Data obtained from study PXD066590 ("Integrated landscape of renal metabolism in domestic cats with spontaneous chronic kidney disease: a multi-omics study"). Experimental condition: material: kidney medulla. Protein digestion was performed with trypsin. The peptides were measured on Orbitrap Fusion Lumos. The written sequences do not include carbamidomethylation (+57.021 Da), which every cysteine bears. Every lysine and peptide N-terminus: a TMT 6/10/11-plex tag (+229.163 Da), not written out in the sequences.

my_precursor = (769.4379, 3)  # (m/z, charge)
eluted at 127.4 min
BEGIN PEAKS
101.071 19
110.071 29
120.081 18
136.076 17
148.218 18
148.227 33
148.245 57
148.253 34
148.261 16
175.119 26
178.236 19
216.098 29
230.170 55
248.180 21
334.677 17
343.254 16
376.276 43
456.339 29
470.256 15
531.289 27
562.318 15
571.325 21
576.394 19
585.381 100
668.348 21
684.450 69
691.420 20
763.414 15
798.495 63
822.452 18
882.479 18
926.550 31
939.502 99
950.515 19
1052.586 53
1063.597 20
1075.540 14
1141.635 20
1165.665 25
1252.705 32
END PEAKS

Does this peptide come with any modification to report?
Negative.

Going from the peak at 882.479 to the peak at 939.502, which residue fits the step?
The two peaks differ by 57.023; this matches glycine (G), residue mass 57.021.

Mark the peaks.
y1	175.119
y5	531.289
y6	668.348
y6^2	334.677
y8	882.479
y9	939.502
y9^2	470.256
y10	1052.586
y11	1165.665
y12	1252.705
b1	343.254
b2	456.339
b3	585.381
b4	684.450
b5	798.495
b6	926.550
b8	1141.635
internal QS	216.098
immonium Q	101.071
immonium H	110.071
cleaved tag	230.170

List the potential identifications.
LLEVNQQSLLGLTHGEAVR [99%]

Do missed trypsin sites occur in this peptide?
The peptide contains none.

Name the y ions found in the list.
y1, y5, y6, y8, y9, y10, y11 and y12.

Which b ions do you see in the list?
b1, b2, b3, b4, b5, b6 and b8.